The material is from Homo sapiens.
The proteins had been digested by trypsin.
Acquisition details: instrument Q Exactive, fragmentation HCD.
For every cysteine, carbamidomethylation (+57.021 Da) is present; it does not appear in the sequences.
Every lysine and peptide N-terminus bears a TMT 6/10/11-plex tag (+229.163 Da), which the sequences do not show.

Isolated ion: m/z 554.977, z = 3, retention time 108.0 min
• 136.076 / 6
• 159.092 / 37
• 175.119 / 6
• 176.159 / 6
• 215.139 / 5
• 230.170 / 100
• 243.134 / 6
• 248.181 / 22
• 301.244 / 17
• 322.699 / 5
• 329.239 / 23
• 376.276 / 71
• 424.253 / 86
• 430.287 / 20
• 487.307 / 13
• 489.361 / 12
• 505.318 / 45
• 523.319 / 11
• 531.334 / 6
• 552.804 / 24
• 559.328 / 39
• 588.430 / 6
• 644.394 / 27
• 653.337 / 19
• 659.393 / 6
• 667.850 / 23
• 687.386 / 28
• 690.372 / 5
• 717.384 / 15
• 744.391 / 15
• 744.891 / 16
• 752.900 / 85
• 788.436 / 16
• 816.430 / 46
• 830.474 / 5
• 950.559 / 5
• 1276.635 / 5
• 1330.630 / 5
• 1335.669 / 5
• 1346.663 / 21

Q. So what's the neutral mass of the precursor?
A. The neutral mass is 1661.909 Da, from (m/z − 1.00728) × 3.

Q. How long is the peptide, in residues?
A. Length: 9 residues.

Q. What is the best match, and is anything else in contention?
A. VTEQEWREK (confidence 99%)

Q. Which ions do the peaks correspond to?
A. immonium W (159.092), tag ion (230.170), a1+ (301.244), y3-NH3++ (322.699), b1+ (329.239), y1+ (376.276), y4++ (424.253), b2+ (430.287), y2-H2O+ (487.307), y2+ (505.318), a3+ (531.334), y6++ (552.804), b3+ (559.328), y3-NH3+ (644.394), a4+ (659.393), y8++ (667.850), b4+ (687.386), a5+ (788.436), b5+ (816.430), y4-NH3+ (830.474)

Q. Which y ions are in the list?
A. y1, y2, y4, y6 and y8.